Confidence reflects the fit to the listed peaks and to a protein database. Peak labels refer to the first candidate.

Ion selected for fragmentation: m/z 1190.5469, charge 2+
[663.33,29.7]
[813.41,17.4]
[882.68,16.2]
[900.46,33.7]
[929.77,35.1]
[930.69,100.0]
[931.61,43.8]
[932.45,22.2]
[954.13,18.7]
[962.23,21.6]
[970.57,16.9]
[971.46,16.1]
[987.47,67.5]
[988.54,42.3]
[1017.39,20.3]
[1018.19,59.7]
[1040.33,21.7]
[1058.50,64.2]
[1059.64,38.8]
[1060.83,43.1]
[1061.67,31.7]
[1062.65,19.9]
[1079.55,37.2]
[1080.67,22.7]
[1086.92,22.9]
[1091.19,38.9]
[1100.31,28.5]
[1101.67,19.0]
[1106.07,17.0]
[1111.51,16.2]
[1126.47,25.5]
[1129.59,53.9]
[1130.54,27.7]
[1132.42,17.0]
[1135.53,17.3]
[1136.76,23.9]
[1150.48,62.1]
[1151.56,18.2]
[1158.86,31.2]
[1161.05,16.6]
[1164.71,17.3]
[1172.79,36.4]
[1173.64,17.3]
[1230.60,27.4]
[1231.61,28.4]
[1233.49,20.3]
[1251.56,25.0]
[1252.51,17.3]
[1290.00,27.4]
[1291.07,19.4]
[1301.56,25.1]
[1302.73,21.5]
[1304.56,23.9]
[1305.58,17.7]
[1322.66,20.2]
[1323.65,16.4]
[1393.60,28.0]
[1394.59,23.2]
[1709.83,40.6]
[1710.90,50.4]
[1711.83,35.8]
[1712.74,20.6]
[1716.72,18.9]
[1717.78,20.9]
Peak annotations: {"813.41": "y7", "900.46": "y8", "932.45": "b8", "987.47": "y9", "988.54": "y9 M+1", "1058.50": "y10", "1059.64": "y10 M+1", "1079.55": "b9", "1080.67": "b9 M+1", "1111.51": "y11-H2O", "1129.59": "y11", "1130.54": "y11 M+1", "1132.42": "b10-H2O", "1150.48": "b10", "1151.56": "b10 M+1", "1230.60": "y12", "1233.49": "b11-H2O", "1251.56": "b11", "1252.51": "b11 M+1", "1301.56": "y13", "1302.73": "y13 M+1", "1304.56": "b12-H2O", "1322.66": "b12", "1323.65": "b12 M+1", "1393.60": "b13", "1394.59": "b13 M+1"}
Putative IDs:
  VALDFEQEM(+15.99)ATAASSSSLEKSY (strong)
PTMs: oxidation on M9; Elemental formula: C101H158N24O40S; Explained intensity: 42%; Cleavages seen: 8 of 21; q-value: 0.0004; Precursor neutral mass: 2379.079 Da; Residues whose order the peaks leave open: V1-E8, S16-Y22

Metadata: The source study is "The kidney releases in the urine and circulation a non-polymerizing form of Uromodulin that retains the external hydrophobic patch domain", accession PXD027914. Material from Homo sapiens was analysed. Experimental condition: method: Orbitrap Fusion Lumos, chymotrypsin digest, CID. Proteolysis: chymotrypsin. These are CID spectra. Expect fragment mass errors of up to 0.5 m/z.